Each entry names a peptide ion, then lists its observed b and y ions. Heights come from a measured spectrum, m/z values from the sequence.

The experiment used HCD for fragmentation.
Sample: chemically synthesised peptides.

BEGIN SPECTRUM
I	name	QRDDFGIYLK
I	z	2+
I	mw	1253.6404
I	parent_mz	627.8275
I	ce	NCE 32
147.113 = 60 (y1)
260.197 = 48 (y2)
285.167 = 4 (b2)
360.159 = 5 (b6++)
400.194 = 4 (b3)
416.701 = 6 (b7++)
423.260 = 30 (y3)
498.233 = 4 (b8++)
515.221 = 24 (b4)
536.344 = 2 (y4)
593.366 = 5 (y5)
662.289 = 3 (b5)
719.311 = 46 (b6)
740.434 = 10 (y6)
832.395 = 100 (b7)
855.461 = 2 (y7)
970.488 = 4 (y8)
995.458 = 82 (b8)
1108.542 = 27 (b9)
END SPECTRUM

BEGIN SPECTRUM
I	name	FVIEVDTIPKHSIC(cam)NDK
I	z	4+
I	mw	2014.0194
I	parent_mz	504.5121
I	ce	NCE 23
147.113 = 2 (y1)
247.144 = 25 (b2)
366.850 = 2 (y9+++)
438.227 = 5 (y11+++)
476.570 = 2 (y12+++)
489.271 = 2 (b4)
509.593 = 8 (y13+++)
536.213 = 2 (y4)
549.772 = 26 (y9++)
552.607 = 7 (y14+++)
590.301 = 100 (y15+++)
606.314 = 4 (y10++)
623.324 = 9 (y16+++)
623.645 = 9 (b16+++)
656.838 = 10 (y11++)
703.366 = 1 (b6)
714.351 = 18 (y12++)
736.329 = 2 (y6)
763.885 = 47 (y13++)
804.414 = 2 (b7)
828.406 = 20 (y14++)
873.388 = 2 (y7)
1098.536 = 2 (y9)
END SPECTRUM

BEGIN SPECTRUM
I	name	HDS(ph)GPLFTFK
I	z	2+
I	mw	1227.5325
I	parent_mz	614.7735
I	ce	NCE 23
147.113 = 51 (y1)
253.093 = 100 (b2)
294.181 = 45 (y2)
395.229 = 50 (y3)
420.091 = 51 (b3)
542.297 = 31 (y4)
687.250 = 24 (b6)
752.434 = 14 (y6)
809.456 = 71 (y7)
834.318 = 42 (b7)
935.366 = 25 (b8)
976.454 = 57 (y8)
1082.434 = 27 (b9)
1091.481 = 35 (y9)
END SPECTRUM

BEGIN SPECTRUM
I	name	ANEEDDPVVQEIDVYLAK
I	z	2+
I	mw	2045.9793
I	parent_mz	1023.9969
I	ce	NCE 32
147.113 = 23 (y1)
186.087 = 92 (b2)
218.150 = 49 (y2)
315.130 = 70 (b3)
331.234 = 50 (y3)
444.173 = 22 (b4)
494.297 = 90 (y4)
559.199 = 21 (b5)
593.366 = 47 (y5)
674.226 = 33 (b6)
687.387 = 20 (y12++)
708.393 = 50 (y6)
771.279 = 3 (b7)
821.477 = 46 (y7)
870.348 = 27 (b8)
950.519 = 54 (y8)
969.416 = 16 (b9)
1078.578 = 76 (y9)
1177.646 = 78 (y10)
1276.715 = 13 (y11)
1373.767 = 100 (y12)
1488.794 = 17 (y13)
1603.821 = 11 (y14)
END SPECTRUM

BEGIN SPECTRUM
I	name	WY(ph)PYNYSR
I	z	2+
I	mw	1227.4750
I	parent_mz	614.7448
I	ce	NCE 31
175.119 = 5 (y1)
262.151 = 2 (y2)
400.190 = 7 (y6++)
425.214 = 3 (y3)
430.116 = 19 (b2)
539.257 = 6 (y4)
702.321 = 9 (y5)
799.373 = 100 (y6)
1042.403 = 12 (y7)
END SPECTRUM

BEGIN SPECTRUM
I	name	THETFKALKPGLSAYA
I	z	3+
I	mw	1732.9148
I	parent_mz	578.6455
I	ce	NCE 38
235.106 = 5 (b4++)
239.114 = 100 (b2)
253.118 = 42 (y2)
368.156 = 40 (b3)
464.748 = 2 (b8++)
469.204 = 16 (b4)
528.795 = 3 (b9++)
605.833 = 1 (b11++)
616.273 = 9 (b5)
662.375 = 2 (b12++)
678.346 = 5 (y7)
705.891 = 4 (b13++)
741.409 = 4 (b14++)
744.367 = 5 (b6)
806.441 = 2 (y8)
815.405 = 7 (b7)
928.489 = 8 (b8)
1056.584 = 3 (b9)
END SPECTRUM